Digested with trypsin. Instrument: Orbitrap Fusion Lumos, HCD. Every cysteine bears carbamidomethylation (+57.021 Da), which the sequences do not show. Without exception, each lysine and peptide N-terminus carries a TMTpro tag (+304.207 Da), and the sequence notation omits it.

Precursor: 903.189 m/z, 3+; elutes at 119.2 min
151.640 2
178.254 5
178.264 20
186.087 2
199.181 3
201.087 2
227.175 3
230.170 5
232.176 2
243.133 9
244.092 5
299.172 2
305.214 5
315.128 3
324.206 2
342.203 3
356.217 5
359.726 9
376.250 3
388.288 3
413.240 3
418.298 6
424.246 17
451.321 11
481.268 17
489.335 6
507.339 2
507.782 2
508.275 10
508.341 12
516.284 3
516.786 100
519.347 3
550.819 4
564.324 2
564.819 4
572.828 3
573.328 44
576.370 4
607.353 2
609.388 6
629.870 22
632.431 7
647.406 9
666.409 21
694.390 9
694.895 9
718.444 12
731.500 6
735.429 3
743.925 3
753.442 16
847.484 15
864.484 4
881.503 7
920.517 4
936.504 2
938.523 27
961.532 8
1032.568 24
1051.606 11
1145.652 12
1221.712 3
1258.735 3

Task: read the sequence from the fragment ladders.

Neutral mass 2706.545 Da (precursor m/z 903.189, 3+).

The y-ion series, read from the C-terminus, with a start of 19.018 (water plus a proton):
y1 451.321: +432.303 = K(+304.21)
y2 508.341: +57.020 = G
y3 609.388: +101.047 = T
y4 666.409: +57.021 = G
y5 753.442: +87.033 = S
y6 881.503: +128.061 = Q
y7 938.523: +57.020 = G
y8 1051.606: +113.083 = L/I
y10 1221.712: +170.106 = a gap that may be A + V, or G + L/I (this step gives no order)
Gap between the last y ion and the whole peptide (MH+): 1485.84 = a gap that this step does not resolve

b series read N-terminus first; origin at a proton (1.007):
b1 376.250: +375.243 = A with the terminal +304.21
b2 489.335: +113.085 = L/I
b3 576.370: +87.035 = S
b4 647.406: +71.036 = A
b5 718.444: +71.038 = A
b6 847.484: +129.040 = E
b7 961.532: +114.048 = N
b8 1032.568: +71.036 = A
b9 1145.652: +113.084 = L/I
b10 1258.735: +113.083 = L/I

From b 1258.735, y 1221.712 and the neutral mass: 228.11 = a gap that may be D + L/I, or E + V, or M + P (this step gives no order)

What the steps support is ALSAAENALL[228.11][170.106]LGQSGTGK; they leave the rest open. Read L as L or I.

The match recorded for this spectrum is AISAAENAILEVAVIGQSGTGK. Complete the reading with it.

228.11: EV, 228.111 by calculation
170.106: AV, 170.106 by calculation
The peptide's calculated mass is 2706.541 Da.

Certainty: 99%
Interpreted peaks: 299.172: internal NAI, 305.214: whole tag, 315.128: internal AEN, 342.203: internal LEV, 356.217: internal ILE, 376.250: b1, 413.240: internal LEVA, 451.321: y1, 489.335: b2, 508.341: y2, 576.370: b3, 609.388: y3, 647.406: b4, 666.409: y4, 718.444: b5, 735.429: y5-H2O, 753.442: y5, 847.484: b6, 864.484: y6-NH3, 881.503: y6, 920.517: y7-H2O, 938.523: y7, 961.532: b7, 1032.568: b8, 1051.606: y8, 1145.652: b9, 1221.712: y10, 1258.735: b10